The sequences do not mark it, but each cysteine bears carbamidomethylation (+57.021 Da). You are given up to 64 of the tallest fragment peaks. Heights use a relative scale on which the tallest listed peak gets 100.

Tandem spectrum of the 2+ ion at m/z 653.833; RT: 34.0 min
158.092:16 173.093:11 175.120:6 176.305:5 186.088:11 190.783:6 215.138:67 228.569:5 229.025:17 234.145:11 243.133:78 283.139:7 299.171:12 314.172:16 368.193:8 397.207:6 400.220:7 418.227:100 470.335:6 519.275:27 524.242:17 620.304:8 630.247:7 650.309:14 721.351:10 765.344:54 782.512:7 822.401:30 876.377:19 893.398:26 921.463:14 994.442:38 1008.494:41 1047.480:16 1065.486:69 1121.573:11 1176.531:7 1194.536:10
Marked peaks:
175.120  y1
620.304  y5
721.351  y6
822.401  y7
921.463  y8
1008.494  y9
1121.573  y10
186.088  b2
299.171  b3
368.193  b4-H2O
158.092  a2
Best match: NALSVTTTSQER
How sure: 0.99
Elemental formula: C52H91N17O22 | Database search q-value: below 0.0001 | Protein match: Transcription factor HIVEP2 (HIVEP2, P31629) | Organism: Homo sapiens | Measured neutral mass: 1305.651 Da | Residues the ladder does not order: N1-A2, T8-E11
Another precursor seems to contribute: LEATQDMTPSSK, 2+, precursor 654.31. Ions: y2 234.145, b2 243.133, b3 314.172, y4 418.227, y5 519.275, y7 765.344, y10 1065.486, y11 1194.536

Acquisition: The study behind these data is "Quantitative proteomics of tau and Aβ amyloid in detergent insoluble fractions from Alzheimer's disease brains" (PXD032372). The specimen is from Homo sapiens. Experimental condition: material: frontal cortex; clinical group: Alzheimer's disease. Digestion: trypsin. Fragmentation: HCD; instrument: Orbitrap Eclipse.